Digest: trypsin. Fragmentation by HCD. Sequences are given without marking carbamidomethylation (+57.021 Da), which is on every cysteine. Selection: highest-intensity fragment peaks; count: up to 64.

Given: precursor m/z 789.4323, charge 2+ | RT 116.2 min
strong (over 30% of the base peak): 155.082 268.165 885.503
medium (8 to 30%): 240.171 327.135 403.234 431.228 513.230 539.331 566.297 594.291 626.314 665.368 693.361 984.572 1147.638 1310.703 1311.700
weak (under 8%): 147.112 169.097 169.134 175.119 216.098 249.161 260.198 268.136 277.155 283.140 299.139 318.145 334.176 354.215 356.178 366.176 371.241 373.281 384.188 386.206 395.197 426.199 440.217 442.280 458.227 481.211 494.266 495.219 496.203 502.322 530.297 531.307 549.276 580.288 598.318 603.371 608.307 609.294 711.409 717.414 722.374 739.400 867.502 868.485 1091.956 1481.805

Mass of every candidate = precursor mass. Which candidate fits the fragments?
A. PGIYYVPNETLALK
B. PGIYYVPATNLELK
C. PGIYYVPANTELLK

C: PGIYYVPANTELLK. For the b and y ions, the match counts are 11 for A, 13 for B and 15 for C.

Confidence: almost certain, 99%
Peaks accounted for: {"147.112": "y1", "260.198": "y2", "373.281": "y3", "502.322": "y4", "603.371": "y5", "717.414": "y6", "885.503": "y8", "984.572": "y9", "1147.638": "y10", "1310.703": "y11", "155.082": "b2", "268.165": "b3", "431.228": "b4", "594.291": "b5", "693.361": "b6", "867.502": "y8-H2O", "868.485": "y8-NH3", "240.171": "a3", "403.234": "a4", "566.297": "a5", "665.368": "a6", "169.097": "int. PA", "216.098": "int. NT", "249.161": "int. IY-CO", "277.155": "int. IY", "283.140": "int. PAN", "299.139": "int. YY-CO", "327.135": "int. YY", "334.176": "int. GIY", "384.188": "int. PANT", "426.199": "int. YYV", "440.217": "int. IYY", "458.227": "int. NTEL", "513.230": "int. PANTE", "626.314": "int. PANTEL", "1311.700": "y11 13C"}